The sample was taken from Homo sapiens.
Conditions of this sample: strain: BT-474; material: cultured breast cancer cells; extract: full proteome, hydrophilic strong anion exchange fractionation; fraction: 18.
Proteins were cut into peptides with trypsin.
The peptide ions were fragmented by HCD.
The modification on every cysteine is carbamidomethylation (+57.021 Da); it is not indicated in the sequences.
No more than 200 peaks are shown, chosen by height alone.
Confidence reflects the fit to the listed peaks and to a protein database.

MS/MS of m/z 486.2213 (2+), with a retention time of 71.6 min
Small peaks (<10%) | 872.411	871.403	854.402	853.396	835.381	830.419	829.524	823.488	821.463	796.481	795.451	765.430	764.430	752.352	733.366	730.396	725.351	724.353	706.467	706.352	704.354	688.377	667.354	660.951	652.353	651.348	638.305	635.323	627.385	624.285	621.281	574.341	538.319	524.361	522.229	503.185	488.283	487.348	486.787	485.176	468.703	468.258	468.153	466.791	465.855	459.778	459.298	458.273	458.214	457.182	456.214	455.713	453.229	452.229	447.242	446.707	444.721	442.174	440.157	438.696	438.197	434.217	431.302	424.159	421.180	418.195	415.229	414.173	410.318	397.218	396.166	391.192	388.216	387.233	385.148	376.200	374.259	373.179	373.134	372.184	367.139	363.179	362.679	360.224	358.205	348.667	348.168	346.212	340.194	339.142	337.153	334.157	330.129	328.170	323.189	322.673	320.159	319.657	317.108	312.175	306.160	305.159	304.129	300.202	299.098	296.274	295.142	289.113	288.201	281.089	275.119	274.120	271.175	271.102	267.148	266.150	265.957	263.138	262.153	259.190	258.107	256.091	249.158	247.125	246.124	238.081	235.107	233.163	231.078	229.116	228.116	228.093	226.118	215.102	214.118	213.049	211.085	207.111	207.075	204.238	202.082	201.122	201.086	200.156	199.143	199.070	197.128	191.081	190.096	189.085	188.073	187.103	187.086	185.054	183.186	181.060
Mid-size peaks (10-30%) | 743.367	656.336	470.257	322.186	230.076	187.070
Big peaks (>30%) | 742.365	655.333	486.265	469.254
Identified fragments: y2 = 322.186, y3 = 469.254, y4 = 655.333, y4(2+) = 328.170, y5 = 742.365, y6 = 871.403, b2 = 230.076, b3 = 317.108, b4 = 503.185, y2-17 = 305.159, y3-17 = 452.229, y4-17 = 638.305, y4-17(2+) = 319.657, y5-18 = 724.353, y5-18(2+) = 362.679, y6-18 = 853.396, b3-18 = 299.098, a2 = 202.082, a3 = 289.113, internal-SW-28 = 246.124, internal-FF-28 = 267.148, internal-SW = 274.120, internal-FF = 295.142, internal-WF-28 = 306.160, internal-WF = 334.157, b2 iso1 = 231.078, internal-SW-28 iso1 = 247.125, y4-17(2+) iso1 = 320.159, y2 iso1 = 323.189, y5-18(2+) iso1 = 363.179, y3-17 iso1 = 453.229, y3 iso1 = 470.257, y4 iso1 = 656.336, y5-18 iso1 = 725.351, y5 iso1 = 743.367, y6-18 iso1 = 854.402, y6 iso1 = 872.411
ID: [Carbamyl]-GESWFFR
Conf.: 0.99
Other possibilities: nothing close
Modifications: carbamylation on the N-terminus; Chemical formula: C46H58N12O12; Intensity explained: 59%; Species: Homo sapiens; Precursor neutral mass: 970.428 Da; Order not fixed by the main ion series: F6-R7